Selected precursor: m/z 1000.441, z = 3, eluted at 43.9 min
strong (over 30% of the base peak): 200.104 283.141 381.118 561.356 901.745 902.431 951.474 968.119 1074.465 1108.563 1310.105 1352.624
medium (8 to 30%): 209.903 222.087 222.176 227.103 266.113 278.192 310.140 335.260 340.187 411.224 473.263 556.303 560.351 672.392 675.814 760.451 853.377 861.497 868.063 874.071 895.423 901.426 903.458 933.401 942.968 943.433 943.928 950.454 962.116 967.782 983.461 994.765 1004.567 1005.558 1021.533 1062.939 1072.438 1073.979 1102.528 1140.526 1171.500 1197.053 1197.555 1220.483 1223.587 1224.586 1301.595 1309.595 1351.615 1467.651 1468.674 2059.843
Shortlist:
- AQT[+79.9663]PENK[+4.0251]PGHMEQDEDSC[+57.0215]TAQPELAK[+4.0251] (secure)
Mods: phosphorylation on T3, a SILAC label on K7, carbamidomethylation on C18 and a SILAC label on K26; Formula: C118H180[2H]8N35O50PS2; Monoisotopic mass: 2998.2925 Da; Share of listed intensity explained: 56%; Bond coverage: 14 of 25; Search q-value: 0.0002; Protein match: Protein phosphatase Slingshot homolog 2 (SSH2, Q76I76); Precursor neutral mass: 2998.301 Da
Peak identities: b(2) = 200.104 | y(2) = 222.176 | int. PE = 227.103 | b(3)-H3PO4 = 283.141 | y(3) = 335.260 | int. PEL = 340.187 | b(3) = 381.118 | int. PELA = 411.224 | int. PENK[+4.0251] = 473.263 | y(5) = 561.356 | y(6)-NH3 = 672.392 | y(7) = 760.451 | b(7) = 853.377 | y(8) = 861.497 | b(8)-NH3 = 933.401 | p-H3PO4^3 = 967.782 | p-H3PO4^3 iso1 = 968.119 | p-NH3^3 = 994.765 | y(9) = 1021.533 | y(19)^2 = 1073.979 | y(10) = 1108.563 | y(21)^2 = 1197.053 | y(21)^2 iso1 = 1197.555 | y(11) = 1223.587 | y(11) iso1 = 1224.586 | y(23)-NH3^2 = 1301.595 | y(23)^2 = 1310.105 | y(24)-H3PO4^2 = 1351.615 | y(12) = 1352.624 | y(13) = 1467.651

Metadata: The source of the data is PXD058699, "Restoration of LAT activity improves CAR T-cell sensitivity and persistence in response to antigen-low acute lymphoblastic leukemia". The sample under study is from Homo sapiens. Sample conditions: strain: Jurkat (CD22BBz CAR clone) co-incubated with NALM6; material: cells; time: 15 min co-incubation; extract: phosphopeptides (TiO2 and Fe-NTA enrichment); fraction: high pH fraction 11. Proteolytic enzyme: trypsin. Mass spectrometer: Q Exactive HF-X. Fragmentation method: HCD.